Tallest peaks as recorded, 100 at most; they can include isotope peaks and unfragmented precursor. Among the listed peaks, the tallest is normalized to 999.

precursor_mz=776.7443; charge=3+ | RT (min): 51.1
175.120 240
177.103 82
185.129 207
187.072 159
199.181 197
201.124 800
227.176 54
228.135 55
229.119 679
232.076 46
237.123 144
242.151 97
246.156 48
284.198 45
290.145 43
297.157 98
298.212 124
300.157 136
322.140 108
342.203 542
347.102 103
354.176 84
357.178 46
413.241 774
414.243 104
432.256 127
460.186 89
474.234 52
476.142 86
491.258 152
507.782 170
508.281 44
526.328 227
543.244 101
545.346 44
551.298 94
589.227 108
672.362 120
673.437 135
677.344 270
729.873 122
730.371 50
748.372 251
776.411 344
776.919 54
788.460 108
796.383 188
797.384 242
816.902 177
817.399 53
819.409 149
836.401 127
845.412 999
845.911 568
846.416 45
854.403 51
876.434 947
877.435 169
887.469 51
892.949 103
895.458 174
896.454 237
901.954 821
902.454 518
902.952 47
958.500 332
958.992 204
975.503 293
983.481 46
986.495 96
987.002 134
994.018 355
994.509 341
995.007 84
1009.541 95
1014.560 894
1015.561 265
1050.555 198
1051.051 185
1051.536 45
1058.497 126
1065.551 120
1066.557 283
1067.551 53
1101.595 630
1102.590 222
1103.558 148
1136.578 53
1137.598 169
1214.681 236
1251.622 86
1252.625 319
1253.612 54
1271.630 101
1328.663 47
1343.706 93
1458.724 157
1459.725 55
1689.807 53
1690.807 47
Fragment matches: none made
Proposed sequence: unknown
Observed mass: 2327.211 Da

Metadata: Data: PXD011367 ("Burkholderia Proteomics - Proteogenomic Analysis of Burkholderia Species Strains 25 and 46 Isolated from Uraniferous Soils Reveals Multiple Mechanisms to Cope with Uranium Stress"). Material from Burkholderia sp. H5.7(2011) was analysed. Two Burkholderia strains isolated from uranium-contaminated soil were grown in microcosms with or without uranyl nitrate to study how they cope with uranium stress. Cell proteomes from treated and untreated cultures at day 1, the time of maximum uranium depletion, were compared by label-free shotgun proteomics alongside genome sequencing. enzyme=trypsin. The measurements were made on Q Exactive.